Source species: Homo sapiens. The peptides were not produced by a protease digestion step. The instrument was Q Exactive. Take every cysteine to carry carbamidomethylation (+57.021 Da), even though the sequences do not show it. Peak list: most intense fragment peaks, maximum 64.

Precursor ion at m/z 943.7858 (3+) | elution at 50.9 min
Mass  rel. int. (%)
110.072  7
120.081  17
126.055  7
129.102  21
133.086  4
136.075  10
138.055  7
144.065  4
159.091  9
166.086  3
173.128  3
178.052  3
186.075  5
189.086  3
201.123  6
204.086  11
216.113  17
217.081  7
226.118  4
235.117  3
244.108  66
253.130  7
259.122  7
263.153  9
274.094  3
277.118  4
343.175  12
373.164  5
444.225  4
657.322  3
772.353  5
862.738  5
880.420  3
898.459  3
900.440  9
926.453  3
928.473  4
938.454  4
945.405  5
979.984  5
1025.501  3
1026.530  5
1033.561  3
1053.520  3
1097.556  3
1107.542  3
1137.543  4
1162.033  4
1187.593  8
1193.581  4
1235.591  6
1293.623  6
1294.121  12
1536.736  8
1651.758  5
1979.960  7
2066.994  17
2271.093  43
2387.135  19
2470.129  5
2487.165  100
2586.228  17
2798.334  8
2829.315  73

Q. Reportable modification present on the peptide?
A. No, none to report.

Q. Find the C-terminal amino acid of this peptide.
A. F, that is, phenylalanine.

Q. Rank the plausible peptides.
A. GWVTDGFSSLKDYWSTVKDKFSEF - very high

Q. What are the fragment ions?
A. immonium F at 120.081; immonium Y at 136.075; immonium W at 159.091; y1 at 166.086; VT-CO internal at 173.128; ST internal at 189.086; VT internal at 201.123; a2 at 216.113; TD internal at 217.081; b2 at 244.108; y2-H2O at 277.118; b3 at 343.175; b4 at 444.225; y5 at 657.322; y6 at 772.353; y7 at 900.440; y15-NH3^2 at 938.454; y17-NH3^2 at 1025.501; y18^2 at 1107.542; y10 at 1187.593; y20^2 at 1193.581; y21-NH3^2 at 1235.591; b12 at 1293.623; y12 at 1536.736; y13 at 1651.758; y16 at 1979.960; y17 at 2066.994; y19 at 2271.093; y21-NH3 at 2470.129; y21 at 2487.165; y22 at 2586.228